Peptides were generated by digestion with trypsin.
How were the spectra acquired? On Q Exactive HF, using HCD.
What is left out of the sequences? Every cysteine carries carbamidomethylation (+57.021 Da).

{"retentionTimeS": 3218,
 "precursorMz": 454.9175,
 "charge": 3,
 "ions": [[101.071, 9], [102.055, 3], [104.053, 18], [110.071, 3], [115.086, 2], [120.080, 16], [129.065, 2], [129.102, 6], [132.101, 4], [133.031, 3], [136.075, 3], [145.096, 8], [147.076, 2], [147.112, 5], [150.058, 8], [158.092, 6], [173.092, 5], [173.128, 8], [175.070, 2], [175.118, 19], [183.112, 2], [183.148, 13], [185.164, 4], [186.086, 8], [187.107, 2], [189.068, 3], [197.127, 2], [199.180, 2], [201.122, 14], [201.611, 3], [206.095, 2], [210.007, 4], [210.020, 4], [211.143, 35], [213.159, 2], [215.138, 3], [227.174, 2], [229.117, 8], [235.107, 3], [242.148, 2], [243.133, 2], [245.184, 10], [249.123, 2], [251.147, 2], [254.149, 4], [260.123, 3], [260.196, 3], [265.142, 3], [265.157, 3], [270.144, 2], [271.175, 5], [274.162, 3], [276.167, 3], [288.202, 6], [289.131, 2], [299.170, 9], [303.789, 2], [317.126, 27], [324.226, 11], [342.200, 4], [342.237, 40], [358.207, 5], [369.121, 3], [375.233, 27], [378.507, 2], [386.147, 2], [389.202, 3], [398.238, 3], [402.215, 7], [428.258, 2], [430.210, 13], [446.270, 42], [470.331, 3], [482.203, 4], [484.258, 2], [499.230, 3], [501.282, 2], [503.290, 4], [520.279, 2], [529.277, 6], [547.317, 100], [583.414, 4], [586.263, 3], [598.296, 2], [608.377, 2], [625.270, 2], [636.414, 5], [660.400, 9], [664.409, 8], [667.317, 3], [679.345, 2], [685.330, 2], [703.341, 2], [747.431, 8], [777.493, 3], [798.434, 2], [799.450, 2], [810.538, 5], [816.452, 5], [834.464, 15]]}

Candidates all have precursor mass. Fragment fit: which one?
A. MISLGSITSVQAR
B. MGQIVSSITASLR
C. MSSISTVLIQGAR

Answer: B

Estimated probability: 99%
What each peak is:
  101.07 Q immonium
  104.05 M immonium
  145.10 int TA-CO
  147.08 int SS-CO
  158.09 y1-NH3
  173.09 int TA
  173.13 int SI-CO
  175.07 int SS
  175.12 y1
  183.11 int SI-H2O
  185.16 int IV-CO
  186.09 int GQ
  187.11 int VS
  189.07 b2
  197.13 int IT-H2O
  201.12 int SI
  213.16 int IV
  215.14 int IT
  242.15 int QI
  260.12 int TAS
  265.16 y5-H2O(2+)
  271.18 y2-NH3
  274.16 y5(2+)
  288.20 y2
  289.13 a3
  299.17 int GQI
  317.13 b3
  358.21 y3-NH3
  375.23 y3
  389.20 int SSIT
  398.24 int GQIV
  402.22 a4
  428.26 y4-H2O
  430.21 b4
  446.27 y4
  501.28 a5
  529.28 b5
  547.32 y5
  598.30 b6-H2O
  660.40 y6
  685.33 b7-H2O
  703.34 b7
  747.43 y7
  816.45 y8-H2O
  834.46 y8